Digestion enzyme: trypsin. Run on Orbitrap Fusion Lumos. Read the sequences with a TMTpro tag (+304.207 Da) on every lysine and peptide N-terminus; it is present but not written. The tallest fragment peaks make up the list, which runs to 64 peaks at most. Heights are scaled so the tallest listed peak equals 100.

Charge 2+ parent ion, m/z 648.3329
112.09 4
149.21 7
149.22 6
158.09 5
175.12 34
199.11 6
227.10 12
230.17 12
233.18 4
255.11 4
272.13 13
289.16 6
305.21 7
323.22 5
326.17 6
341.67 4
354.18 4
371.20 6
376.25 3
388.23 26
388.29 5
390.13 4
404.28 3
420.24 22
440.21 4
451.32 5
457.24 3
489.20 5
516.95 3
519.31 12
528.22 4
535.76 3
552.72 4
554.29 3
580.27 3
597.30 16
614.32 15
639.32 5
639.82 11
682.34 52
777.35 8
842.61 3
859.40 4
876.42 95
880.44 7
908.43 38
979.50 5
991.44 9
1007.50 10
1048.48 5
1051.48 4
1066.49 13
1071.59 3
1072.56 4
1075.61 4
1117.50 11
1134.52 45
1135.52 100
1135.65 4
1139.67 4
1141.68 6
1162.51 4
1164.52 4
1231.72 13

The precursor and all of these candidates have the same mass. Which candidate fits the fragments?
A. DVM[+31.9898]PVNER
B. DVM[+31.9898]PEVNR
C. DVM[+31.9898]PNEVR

DVM[+31.9898]PEVNR, choice B. Count the b and y ions that match: 7 for A, 11 for B and 7 for C.

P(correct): 0.90
Marked peaks: 112.09 (immonium R-NH3), 158.09 (y(1)-NH3), 175.12 (y(1)), 199.11 (PE-CO internal), 227.10 (PE internal), 272.13 (y(2)-NH3), 289.16 (y(2)), 305.21 (tag ion), 326.17 (PEV internal), 371.20 (y(3)-NH3), 388.23 (y(3)), 390.13 (M[+31.9898]PE internal), 420.24 (b(1)), 440.21 (PEVN internal), 489.20 (VM[+31.9898]PE internal), 519.31 (b(2)), 597.30 (y(5)-NH3), 614.32 (y(5)), 639.32 (p-H2O²⁺), 639.82 (p-NH3²⁺), 682.34 (b(3)), 777.35 (y(6)), 859.40 (y(7)-NH3), 876.42 (y(7)), 880.44 (a(5)), 908.43 (b(5)), 979.50 (a(6)), 1007.50 (b(6))